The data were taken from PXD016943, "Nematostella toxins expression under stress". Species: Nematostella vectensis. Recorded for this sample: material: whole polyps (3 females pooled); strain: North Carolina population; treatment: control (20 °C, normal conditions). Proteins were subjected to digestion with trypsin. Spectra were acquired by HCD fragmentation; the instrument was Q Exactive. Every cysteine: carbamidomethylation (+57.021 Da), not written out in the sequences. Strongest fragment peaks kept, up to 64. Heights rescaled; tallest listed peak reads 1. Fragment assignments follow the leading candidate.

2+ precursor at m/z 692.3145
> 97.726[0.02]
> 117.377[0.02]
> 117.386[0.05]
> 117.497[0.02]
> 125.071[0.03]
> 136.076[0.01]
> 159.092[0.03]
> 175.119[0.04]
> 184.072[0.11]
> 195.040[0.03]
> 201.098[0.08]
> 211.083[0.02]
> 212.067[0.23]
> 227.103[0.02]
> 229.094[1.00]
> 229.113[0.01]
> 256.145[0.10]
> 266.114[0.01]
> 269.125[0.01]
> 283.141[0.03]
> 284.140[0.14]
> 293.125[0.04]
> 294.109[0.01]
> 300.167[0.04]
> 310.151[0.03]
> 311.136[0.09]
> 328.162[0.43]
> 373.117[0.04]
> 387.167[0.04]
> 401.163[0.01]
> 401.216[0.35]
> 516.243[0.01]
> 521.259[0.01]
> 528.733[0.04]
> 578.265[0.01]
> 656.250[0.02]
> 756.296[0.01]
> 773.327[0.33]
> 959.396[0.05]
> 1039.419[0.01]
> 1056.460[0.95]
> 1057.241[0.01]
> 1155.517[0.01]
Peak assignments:
175.119 → y_1
401.216 → y_3
516.243 → y_4
773.327 → y_6
387.167 → y_6^2
1056.460 → y_8
528.733 → y_8^2
578.265 → y_9^2
229.094 → b_2
328.162 → b_3
756.296 → y_6-NH3
211.083 → b_2-H2O
212.067 → b_2-NH3
310.151 → b_3-H2O
311.136 → b_3-NH3
201.098 → a_2
300.167 → a_3
227.103 → internal PE
256.145 → internal PW-CO
284.140 → internal PW
373.117 → internal PCD
656.250 → internal PWPCD
159.092 → immonium W
Call: NNVPWPCDPER
Chance of being right: 99%
PTMs: only the fixed ones
Formula: C59H86N18O19S
Calculated mass: 1382.6037 Da
Precursor mass error: +7.7 ppm
Matched intensity: 89%
Backbone bonds with an ion: 6 of 10
Protein: phosphoenolpyruvate carboxykinase (GTP) (NEMVEDRAFT_v1g166171, A7S417)
Taxon: Nematostella vectensis
Neutral mass: 1382.614 Da
Order taken from the database: P4-W5, P6-C7, P9-E10